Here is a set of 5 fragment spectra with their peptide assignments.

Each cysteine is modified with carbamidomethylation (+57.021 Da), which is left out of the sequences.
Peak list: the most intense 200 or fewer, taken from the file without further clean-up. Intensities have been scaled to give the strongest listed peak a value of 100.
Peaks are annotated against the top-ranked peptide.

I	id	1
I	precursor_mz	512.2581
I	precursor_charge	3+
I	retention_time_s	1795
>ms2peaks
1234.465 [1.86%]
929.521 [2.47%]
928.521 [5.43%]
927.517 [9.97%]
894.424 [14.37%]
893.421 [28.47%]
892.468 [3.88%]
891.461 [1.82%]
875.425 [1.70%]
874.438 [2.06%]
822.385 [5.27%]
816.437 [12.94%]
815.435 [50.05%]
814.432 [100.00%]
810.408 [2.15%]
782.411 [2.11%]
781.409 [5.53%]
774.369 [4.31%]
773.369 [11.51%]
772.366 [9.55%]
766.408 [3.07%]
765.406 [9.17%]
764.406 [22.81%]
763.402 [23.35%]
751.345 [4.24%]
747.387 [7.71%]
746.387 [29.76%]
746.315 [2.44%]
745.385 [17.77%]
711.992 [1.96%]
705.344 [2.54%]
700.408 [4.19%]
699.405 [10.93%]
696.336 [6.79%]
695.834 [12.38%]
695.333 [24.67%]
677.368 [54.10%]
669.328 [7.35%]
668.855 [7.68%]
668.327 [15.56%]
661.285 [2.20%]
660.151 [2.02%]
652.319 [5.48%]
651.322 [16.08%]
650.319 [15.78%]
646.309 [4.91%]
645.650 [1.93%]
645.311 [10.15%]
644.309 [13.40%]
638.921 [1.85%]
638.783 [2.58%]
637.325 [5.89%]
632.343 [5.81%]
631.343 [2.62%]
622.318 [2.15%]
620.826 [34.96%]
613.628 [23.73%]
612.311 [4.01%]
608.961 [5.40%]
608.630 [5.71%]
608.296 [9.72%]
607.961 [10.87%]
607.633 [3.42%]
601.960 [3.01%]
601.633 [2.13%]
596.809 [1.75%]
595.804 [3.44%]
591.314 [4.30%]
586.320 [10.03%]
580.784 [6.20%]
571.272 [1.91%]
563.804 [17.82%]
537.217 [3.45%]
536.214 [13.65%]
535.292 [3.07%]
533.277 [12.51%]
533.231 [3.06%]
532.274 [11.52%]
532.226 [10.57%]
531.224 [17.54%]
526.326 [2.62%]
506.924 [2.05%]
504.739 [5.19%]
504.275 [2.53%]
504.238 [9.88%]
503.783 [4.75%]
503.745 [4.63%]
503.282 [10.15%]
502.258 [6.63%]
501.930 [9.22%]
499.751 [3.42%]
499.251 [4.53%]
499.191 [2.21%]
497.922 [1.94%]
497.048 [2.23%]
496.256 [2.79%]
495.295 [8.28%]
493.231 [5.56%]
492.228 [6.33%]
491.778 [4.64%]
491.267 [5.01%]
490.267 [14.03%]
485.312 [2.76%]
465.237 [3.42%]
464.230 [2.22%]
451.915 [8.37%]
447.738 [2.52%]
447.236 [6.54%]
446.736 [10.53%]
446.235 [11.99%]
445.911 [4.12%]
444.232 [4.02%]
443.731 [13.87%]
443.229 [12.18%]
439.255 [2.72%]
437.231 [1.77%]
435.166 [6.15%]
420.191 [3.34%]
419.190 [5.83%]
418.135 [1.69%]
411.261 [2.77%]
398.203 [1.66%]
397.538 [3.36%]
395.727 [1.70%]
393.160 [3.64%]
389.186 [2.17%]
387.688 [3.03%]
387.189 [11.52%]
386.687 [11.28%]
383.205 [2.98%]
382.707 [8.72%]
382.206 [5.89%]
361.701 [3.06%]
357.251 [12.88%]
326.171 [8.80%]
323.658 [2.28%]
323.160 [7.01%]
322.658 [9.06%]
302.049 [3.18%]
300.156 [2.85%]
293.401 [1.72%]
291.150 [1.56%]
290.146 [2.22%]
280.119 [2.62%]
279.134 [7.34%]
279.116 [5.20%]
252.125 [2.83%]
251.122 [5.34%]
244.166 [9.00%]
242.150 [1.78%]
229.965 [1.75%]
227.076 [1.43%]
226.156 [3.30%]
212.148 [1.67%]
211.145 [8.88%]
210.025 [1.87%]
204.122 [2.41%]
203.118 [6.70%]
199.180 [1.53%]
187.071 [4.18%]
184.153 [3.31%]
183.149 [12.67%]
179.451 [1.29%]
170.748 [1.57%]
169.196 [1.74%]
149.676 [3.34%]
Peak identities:
503.282 y4
650.319 y5 +M[+15.9949]
763.402 y6 +L
382.206 y6++
891.461 y7 +Q
446.235 y7++
531.224 b5
644.309 b6 +I
772.366 b7 +Q
586.320 y5-CH4SO
699.405 y6-CH4SO
745.385 y6-H2O
874.438 y7-NH3
437.231 y7-H2O++
622.318 y11-H2O++
446.736 y7++ isotope
447.236 y7++ 2nd isotope
447.738 y7++ 3rd isotope
532.226 b5 isotope
533.231 b5 2nd isotope
645.311 b6 isotope
646.309 b6 2nd isotope
700.408 y6-CH4SO isotope
764.406 y6 isotope
765.406 y6 2nd isotope
766.408 y6 3rd isotope
Rank 1: ICDAAIQLM[+15.9949]ENIK
Chance of being right: 90%
Other candidates: n/a
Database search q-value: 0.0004

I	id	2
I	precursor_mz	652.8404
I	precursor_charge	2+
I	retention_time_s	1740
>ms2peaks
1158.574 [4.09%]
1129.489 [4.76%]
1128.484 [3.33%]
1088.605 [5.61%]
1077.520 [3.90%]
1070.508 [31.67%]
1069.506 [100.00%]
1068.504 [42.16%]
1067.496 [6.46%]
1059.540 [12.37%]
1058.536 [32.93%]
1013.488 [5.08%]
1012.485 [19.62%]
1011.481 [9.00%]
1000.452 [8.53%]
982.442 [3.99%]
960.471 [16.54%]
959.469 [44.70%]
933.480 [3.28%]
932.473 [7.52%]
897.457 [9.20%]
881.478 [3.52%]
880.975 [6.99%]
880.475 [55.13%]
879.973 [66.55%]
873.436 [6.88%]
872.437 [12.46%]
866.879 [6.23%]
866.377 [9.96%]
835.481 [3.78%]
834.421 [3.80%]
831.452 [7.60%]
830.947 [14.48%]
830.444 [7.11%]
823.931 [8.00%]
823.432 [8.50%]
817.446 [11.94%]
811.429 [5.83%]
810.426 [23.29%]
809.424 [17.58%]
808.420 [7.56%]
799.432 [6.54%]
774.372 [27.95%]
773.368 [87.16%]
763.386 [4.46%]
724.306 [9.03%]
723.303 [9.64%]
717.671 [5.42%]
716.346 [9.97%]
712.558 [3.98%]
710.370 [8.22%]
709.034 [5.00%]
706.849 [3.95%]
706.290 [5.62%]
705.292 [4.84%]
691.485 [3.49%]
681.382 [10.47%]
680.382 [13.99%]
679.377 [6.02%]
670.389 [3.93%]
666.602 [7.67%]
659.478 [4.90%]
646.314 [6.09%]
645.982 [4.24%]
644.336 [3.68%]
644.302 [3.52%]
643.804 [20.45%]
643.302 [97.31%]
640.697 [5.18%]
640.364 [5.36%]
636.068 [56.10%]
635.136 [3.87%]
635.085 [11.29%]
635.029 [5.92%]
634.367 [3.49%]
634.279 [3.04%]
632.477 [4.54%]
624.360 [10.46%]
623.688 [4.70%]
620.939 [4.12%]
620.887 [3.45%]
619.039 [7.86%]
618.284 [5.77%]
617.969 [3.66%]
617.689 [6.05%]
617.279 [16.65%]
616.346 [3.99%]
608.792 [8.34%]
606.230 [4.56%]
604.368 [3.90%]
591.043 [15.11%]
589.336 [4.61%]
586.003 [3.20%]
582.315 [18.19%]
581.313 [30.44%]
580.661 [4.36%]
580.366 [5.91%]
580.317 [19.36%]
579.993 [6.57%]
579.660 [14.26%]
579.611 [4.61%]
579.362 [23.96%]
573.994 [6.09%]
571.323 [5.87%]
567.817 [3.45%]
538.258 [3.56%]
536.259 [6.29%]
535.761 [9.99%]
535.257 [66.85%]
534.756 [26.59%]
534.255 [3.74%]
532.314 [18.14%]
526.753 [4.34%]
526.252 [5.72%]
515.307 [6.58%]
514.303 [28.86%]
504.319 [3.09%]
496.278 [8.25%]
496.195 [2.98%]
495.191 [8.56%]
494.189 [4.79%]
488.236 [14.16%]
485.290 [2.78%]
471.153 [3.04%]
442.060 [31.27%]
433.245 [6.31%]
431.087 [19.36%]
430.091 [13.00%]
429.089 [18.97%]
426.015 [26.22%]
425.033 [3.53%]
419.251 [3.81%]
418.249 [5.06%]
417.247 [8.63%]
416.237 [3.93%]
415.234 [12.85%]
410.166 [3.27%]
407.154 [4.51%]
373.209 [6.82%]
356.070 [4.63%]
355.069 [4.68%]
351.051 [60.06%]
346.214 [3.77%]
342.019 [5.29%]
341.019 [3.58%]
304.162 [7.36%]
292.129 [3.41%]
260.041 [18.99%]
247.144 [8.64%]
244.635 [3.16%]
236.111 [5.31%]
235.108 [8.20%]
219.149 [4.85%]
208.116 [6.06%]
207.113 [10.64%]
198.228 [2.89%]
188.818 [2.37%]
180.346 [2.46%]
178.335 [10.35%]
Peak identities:
373.209 y3 +PEK
488.236 y4 +D
617.279 y5 +E
716.346 y6 +V
773.368 y7 +G
872.437 y8 +V
959.469 y9 +S
1058.536 y10 +V
247.144 b2 +VF
346.214 b3 +V
433.245 b4 +S
532.314 b5 +V
589.336 b6 +G
817.446 b8 +VE
932.473 b9 +D
1158.574 b11 +PE
415.234 b4-H2O
514.303 b5-H2O
571.323 b6-H2O
670.389 b7-H2O
799.432 b8-H2O
219.149 a2
504.319 a5
416.237 b4-H2O isotope
515.307 b5-H2O isotope
618.284 y5 isotope
774.372 y7 isotope
873.436 y8 isotope
933.480 b9 isotope
960.471 y9 isotope
1059.540 y10 isotope
Rank 1: VFVSVGVEDPEK
Chance of being right: 99%
Other candidates: n/a
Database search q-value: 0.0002

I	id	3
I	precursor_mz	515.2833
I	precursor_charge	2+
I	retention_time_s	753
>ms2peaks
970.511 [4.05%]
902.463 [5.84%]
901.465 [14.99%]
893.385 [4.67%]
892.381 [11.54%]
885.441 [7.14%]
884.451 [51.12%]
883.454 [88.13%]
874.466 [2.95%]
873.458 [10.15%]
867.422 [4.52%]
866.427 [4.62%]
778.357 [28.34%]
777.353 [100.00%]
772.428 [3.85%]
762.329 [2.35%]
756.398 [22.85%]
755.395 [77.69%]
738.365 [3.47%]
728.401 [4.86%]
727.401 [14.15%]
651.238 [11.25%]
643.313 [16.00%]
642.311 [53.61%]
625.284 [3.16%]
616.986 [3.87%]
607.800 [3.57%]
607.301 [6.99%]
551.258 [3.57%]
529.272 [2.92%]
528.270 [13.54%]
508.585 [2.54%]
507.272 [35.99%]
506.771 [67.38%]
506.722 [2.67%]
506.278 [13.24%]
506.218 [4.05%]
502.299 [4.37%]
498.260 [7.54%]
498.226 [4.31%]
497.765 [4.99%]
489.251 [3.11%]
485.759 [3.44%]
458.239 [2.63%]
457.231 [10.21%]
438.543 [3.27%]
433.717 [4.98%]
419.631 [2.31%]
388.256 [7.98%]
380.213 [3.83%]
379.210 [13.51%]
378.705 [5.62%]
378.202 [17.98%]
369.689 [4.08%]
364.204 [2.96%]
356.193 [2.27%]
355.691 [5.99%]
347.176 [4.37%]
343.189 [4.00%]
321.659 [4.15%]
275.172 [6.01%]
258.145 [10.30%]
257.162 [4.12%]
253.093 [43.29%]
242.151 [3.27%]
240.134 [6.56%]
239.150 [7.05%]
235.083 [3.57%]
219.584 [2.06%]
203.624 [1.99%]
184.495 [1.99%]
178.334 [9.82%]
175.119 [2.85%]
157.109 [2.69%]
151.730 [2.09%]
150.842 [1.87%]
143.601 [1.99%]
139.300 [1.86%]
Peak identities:
275.172 y2 +QK
388.256 y3 +L
502.299 y4 +N
873.458 y7 +WNA
343.189 b2 +RW
457.231 b3 +N
528.270 b4 +A
642.311 b5 +N
321.659 b5++
755.395 b6 +L
378.202 b6++
883.454 b7 +Q
257.162 y2-H2O
258.145 y2-NH3
625.284 b5-NH3
738.365 b6-NH3
369.689 b6-NH3++
866.427 b7-NH3
433.717 b7-NH3++
727.401 a6
506.278 parent-H2O++
506.771 parent-NH3++
242.151 int LQ
356.193 int NLQ
378.705 b6++ isotope
458.239 b3 isotope
507.272 parent-NH3++ isotope
529.272 b4 isotope
643.313 b5 isotope
728.401 a6 isotope
756.398 b6 isotope
874.466 y7 isotope
884.451 b7 isotope
Rank 1: RWNANLQK
Chance of being right: 99%
Other candidates: n/a
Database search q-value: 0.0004

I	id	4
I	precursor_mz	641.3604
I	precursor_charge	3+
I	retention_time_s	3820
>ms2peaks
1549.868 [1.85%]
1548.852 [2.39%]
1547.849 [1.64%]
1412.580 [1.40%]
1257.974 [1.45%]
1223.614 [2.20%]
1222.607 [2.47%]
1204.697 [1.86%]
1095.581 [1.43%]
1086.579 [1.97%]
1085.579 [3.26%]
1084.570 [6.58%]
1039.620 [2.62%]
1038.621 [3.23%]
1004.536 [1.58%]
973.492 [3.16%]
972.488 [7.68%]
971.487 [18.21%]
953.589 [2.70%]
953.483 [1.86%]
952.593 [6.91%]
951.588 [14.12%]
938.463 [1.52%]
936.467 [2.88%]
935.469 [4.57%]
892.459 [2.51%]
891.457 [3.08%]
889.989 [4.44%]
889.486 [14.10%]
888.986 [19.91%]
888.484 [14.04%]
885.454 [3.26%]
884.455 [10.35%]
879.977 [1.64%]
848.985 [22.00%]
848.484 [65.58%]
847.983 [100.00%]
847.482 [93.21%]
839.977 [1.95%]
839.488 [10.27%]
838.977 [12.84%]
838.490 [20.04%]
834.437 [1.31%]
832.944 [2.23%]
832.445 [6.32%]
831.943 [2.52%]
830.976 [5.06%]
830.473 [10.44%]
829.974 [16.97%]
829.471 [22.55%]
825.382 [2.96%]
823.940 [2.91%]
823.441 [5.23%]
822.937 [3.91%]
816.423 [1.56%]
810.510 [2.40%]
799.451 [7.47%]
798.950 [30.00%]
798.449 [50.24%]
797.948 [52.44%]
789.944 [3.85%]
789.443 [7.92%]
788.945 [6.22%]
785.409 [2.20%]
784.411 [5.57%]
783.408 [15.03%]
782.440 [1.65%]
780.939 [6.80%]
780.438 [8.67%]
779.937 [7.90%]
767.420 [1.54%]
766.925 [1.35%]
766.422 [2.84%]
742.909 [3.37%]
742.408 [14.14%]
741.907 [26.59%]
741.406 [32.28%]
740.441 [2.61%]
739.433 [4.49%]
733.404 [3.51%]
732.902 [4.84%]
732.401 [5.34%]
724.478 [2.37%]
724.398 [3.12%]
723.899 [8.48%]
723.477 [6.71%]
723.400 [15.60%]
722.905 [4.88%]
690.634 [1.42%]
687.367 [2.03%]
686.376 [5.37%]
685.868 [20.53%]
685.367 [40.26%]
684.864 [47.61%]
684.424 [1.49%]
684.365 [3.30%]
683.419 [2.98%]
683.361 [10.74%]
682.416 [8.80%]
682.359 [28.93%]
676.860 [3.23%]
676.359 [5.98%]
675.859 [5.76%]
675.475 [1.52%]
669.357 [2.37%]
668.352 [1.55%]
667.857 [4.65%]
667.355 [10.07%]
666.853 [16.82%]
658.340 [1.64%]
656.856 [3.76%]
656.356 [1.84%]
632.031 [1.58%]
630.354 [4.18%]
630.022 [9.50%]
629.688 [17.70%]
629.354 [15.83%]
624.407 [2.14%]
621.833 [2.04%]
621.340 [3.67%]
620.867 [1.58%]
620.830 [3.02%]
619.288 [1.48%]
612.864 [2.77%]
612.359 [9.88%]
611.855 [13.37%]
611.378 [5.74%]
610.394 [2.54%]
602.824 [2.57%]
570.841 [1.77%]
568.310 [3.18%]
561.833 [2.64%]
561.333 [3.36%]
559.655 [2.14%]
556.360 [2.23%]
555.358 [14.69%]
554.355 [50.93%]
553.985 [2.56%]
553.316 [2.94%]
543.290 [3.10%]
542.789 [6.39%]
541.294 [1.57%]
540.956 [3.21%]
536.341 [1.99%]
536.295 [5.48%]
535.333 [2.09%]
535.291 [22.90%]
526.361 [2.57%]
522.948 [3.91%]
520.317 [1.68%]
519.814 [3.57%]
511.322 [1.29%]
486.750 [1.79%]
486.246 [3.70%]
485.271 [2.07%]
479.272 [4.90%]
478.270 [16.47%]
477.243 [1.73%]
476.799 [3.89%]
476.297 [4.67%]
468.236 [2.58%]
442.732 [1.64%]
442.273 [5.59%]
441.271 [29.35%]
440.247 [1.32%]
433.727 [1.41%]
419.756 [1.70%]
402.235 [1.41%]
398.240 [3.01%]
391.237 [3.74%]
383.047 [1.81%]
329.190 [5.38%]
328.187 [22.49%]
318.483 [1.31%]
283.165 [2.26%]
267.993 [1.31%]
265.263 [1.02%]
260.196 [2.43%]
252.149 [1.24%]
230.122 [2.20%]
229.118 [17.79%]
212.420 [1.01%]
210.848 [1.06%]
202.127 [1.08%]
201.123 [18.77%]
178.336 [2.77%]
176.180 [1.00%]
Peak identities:
260.196 y2 +LK
391.237 y3 +M
478.270 y4 +S
535.291 y5 +G
682.359 y6 +F
783.408 y7 +T
884.455 y8 +T
442.732 y8++
971.487 y9 +S
486.246 y9++
1084.570 y10 +L
542.789 y10++
620.830 y12++ +GV
656.356 y13++ +A
684.864 y14++ +G
741.406 y15++ +I
797.948 y16++ +L
847.482 y17++ +V
229.118 b2 +DI
328.187 b3 +V
441.271 b4 +L
554.355 b5 +I
611.378 b6 +G
682.416 b7 +A
739.433 b8 +G
951.588 b10 +VL
1038.621 b11 +S
433.727 y8-H2O++
953.483 y9-H2O
477.243 y9-H2O++
675.859 y14-H2O++
732.401 y15-H2O++
788.945 y16-H2O++
838.977 y17-NH3++
201.123 a2
526.361 a5
202.127 a2 isotope
230.122 b2 isotope
329.190 b3 isotope
442.273 b4 isotope
479.272 y4 isotope
486.750 y9++ isotope
536.295 y5 isotope
543.290 y10++ isotope
555.358 b5 isotope
556.360 b5 2nd isotope
676.359 y14-H2O++ isotope
676.860 y14-H2O++ 2nd isotope
683.361 y6 isotope
683.419 b7 isotope
684.365 y6 2nd isotope
684.424 b7 2nd isotope
685.367 y14++ isotope
685.868 y14++ 2nd isotope
686.376 y14++ 3rd isotope
732.902 y15-H2O++ isotope
733.404 y15-H2O++ 2nd isotope
740.441 b8 isotope
741.907 y15++ isotope
742.408 y15++ 2nd isotope
742.909 y15++ 3rd isotope
784.411 y7 isotope
785.409 y7 2nd isotope
789.443 y16-H2O++ isotope
789.944 y16-H2O++ 2nd isotope
798.449 y16++ isotope
798.950 y16++ 2nd isotope
799.451 y16++ 3rd isotope
847.983 y17++ isotope
848.484 y17++ 2nd isotope
848.985 y17++ 3rd isotope
885.454 y8 isotope
952.593 b10 isotope
953.589 b10 2nd isotope
972.488 y9 isotope
973.492 y9 2nd isotope
1039.620 b11 isotope
1085.579 y10 isotope
1086.579 y10 2nd isotope
Rank 1: DIVLIGAGVLSTTFGSMLK
Chance of being right: 99%
Other candidates: n/a
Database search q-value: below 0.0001

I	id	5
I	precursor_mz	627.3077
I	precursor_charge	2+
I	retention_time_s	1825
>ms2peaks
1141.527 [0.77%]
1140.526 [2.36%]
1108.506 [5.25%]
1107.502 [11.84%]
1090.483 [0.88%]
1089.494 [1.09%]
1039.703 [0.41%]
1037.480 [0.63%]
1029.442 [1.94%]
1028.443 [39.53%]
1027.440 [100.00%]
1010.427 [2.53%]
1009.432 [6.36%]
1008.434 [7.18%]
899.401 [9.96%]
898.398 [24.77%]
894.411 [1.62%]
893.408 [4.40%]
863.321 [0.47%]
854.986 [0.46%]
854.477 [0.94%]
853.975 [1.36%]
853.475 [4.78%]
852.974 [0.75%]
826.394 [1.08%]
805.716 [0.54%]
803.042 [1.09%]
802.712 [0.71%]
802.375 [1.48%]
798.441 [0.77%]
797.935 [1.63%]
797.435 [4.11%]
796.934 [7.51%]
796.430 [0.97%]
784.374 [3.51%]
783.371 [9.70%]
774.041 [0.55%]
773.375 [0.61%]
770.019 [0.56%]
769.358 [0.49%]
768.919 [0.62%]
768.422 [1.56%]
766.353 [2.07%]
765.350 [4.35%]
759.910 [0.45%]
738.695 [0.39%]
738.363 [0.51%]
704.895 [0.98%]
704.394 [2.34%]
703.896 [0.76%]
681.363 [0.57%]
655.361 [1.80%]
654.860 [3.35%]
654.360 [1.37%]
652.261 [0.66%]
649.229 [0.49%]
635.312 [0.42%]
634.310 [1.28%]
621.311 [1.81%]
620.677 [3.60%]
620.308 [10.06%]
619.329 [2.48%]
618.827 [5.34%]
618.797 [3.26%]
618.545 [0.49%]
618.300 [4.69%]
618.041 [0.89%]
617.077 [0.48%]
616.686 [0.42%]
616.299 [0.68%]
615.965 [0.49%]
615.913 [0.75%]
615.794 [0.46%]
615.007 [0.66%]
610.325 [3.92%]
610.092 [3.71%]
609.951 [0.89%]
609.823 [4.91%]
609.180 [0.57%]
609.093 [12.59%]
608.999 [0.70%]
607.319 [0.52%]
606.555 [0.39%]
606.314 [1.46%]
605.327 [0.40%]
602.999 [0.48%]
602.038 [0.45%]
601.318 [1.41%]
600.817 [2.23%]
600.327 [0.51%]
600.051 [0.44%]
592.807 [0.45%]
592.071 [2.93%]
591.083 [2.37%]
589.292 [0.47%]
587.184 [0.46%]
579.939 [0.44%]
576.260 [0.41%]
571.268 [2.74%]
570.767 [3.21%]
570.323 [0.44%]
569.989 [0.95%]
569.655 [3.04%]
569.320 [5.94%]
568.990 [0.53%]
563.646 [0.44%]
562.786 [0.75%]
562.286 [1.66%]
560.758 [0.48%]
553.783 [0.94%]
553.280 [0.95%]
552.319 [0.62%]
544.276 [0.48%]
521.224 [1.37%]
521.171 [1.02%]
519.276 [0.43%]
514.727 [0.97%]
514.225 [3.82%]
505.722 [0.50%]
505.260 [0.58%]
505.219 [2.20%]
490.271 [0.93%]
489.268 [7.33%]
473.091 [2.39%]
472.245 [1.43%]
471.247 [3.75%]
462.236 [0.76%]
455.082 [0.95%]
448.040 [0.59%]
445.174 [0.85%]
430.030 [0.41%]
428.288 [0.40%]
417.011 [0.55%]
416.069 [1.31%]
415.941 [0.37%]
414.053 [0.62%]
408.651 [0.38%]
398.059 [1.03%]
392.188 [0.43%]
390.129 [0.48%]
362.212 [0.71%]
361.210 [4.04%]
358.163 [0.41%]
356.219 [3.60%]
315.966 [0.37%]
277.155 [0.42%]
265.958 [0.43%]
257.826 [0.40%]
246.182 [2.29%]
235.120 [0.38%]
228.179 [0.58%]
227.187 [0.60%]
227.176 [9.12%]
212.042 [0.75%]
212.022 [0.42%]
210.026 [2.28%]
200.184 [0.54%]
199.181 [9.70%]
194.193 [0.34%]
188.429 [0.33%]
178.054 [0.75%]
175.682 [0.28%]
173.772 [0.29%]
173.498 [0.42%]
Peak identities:
246.182 y2 +VK
361.210 y3 +D
489.268 y4 +Q
620.308 y5 +M
783.371 y6 +Y
392.188 y6++
898.398 y7 +D
1027.440 y8 +E
514.225 y8++
1140.526 y9 +I
570.767 y9++
227.176 b2 +LI
356.219 b3 +E
471.247 b4 +D
634.310 b5 +Y
765.350 b6 +M
893.408 b7 +Q
1008.434 b8 +D
1107.502 b9 +V
505.219 y8-H2O++
616.299 b5-H2O
1089.494 b9-H2O
1090.483 b9-NH3
199.181 a2
606.314 a5
618.300 parent-H2O++
358.163 int IED
521.224 int IEDY
200.184 a2 isotope
228.179 b2 isotope
362.212 y3 isotope
490.271 y4 isotope
505.722 y8-H2O++ isotope
514.727 y8++ isotope
571.268 y9++ isotope
607.319 a5 isotope
618.797 parent-H2O++ isotope
621.311 y5 isotope
635.312 b5 isotope
766.353 b6 isotope
784.374 y6 isotope
894.411 b7 isotope
899.401 y7 isotope
1009.432 b8 isotope
1028.443 y8 isotope
1029.442 y8 2nd isotope
1108.506 b9 isotope
1141.527 y9 isotope
Rank 1: LIEDYMQDVK
Chance of being right: 99%
Other candidates: n/a
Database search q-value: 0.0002

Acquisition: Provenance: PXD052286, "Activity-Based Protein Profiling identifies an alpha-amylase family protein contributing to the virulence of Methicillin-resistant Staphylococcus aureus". Sample source (organism): Staphylococcus aureus. Activity-based protein profiling was used to find active retaining glycosidases in methicillin-resistant Staphylococcus aureus as possible drug targets. Live USA300 JE2 cells were labelled with a cocktail of three biotinylated glycosidase probes or with DMSO vehicle, in three biological replicates, and the probe-bound proteins were enriched on streptavidin and identified by LC-MS/MS. Candidate enzymes were then tested by CRISPRi silencing for growth, biofilm formation and virulence. Live cells labelled with biotinylated probes (2 µM) or DMSO, lysed in RIPA, streptavidin enrichment, on-bead trypsin digestion, C18 cleanup; nanoLC C18 60 min gradient, Orbitrap Exploris 480 DDA Top20; Proteome Discoverer 2.5. The digestion used trypsin. Tandem mass spectra were obtained by CID.